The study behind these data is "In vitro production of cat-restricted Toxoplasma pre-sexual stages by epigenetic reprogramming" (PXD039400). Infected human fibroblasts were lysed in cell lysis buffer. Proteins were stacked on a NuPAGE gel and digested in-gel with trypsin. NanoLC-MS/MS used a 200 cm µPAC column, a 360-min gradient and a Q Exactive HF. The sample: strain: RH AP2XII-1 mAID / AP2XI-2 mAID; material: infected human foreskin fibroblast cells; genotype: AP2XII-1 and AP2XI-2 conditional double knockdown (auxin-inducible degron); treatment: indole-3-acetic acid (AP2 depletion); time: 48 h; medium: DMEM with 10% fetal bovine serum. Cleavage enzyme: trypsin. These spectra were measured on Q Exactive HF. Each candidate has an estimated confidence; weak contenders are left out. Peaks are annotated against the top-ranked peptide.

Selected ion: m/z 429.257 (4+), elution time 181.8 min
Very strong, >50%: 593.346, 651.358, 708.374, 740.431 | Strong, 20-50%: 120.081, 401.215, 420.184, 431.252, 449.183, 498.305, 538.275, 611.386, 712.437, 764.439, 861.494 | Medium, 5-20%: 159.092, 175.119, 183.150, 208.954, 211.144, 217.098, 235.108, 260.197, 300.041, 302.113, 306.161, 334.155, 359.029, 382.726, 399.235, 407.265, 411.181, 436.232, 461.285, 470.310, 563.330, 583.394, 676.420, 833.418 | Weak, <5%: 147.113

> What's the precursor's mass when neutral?
A neutral mass of 1712.999 Da follows from (m/z − 1.00728) × 4.

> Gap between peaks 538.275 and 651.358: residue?
The match is leucine or isoleucine (L/I): gap 113.083, residue mass 113.084.

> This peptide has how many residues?
The peptide is 14 residues long.

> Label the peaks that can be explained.
175.12 = y1 | 183.15 = int(LP-CO) | 211.14 = int(LP) | 382.73 = y6++ | 399.24 = b3 | 401.22 = y3 | 431.25 = y7++ | 461.29 = int(PLLH) | 470.31 = a4 | 498.31 = b4 | 538.28 = y4 | 583.39 = a5 | 611.39 = b5 | 651.36 = y5 | 712.44 = a6 | 740.43 = b6 | 764.44 = y6 | 861.49 = y7

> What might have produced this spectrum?
LREVLELPLLHPER
Est. probability: 99%
Runners-up: none in contention

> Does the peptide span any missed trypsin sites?
Number missed: 1, directly after R2.

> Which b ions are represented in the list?
b3, b4, b5 and b6.

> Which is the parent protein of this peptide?
26S proteasome regulatory subunit 7, putative (BN1205_028150, B6KRJ2, Toxoplasma gondii), residues 227 to 240.